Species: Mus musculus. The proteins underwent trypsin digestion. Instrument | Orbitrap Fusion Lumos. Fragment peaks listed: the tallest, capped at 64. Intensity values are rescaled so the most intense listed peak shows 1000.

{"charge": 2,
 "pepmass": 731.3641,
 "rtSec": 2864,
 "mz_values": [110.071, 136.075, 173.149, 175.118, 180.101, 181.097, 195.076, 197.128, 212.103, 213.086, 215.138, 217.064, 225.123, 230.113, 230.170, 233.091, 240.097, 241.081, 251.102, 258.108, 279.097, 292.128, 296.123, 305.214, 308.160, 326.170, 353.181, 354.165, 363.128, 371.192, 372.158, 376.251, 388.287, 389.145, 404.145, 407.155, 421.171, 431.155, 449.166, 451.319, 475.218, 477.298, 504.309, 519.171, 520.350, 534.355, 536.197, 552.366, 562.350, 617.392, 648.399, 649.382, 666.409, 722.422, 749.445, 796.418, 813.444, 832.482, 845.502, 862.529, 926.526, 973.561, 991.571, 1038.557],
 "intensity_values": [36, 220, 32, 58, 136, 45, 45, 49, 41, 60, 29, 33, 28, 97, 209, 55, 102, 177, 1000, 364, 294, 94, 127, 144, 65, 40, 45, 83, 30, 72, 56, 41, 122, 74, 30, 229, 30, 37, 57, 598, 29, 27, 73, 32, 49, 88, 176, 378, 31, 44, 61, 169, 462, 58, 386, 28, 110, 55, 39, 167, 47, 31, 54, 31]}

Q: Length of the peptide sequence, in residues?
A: The peptide has 9 residues.

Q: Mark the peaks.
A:
mz,ion
136.075,imm. Y
230.113,internal QE-CO
240.097,internal QE-H2O
251.102,a2
258.108,internal QE
279.097,b2
292.128,internal YQ
305.214,whole tag
353.181,internal QEL-H2O
371.192,internal QEL
389.145,b3-H2O
407.155,b3
421.171,internal YQE
451.319,y1
519.171,b4-NH3
534.355,y2-H2O
536.197,b4
552.366,y2
648.399,y3-H2O
649.382,y3-NH3
666.409,y3
749.445,y4-CH4SO
796.418,y4-NH3
813.444,y4
862.529,y5-CH4SO
926.526,y5
991.571,y6-CH4SO

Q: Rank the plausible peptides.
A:
1) DYQELM[Oxidation]NTK[TMTpro] - 99%

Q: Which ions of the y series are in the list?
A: y1, y2, y3, y4 and y5.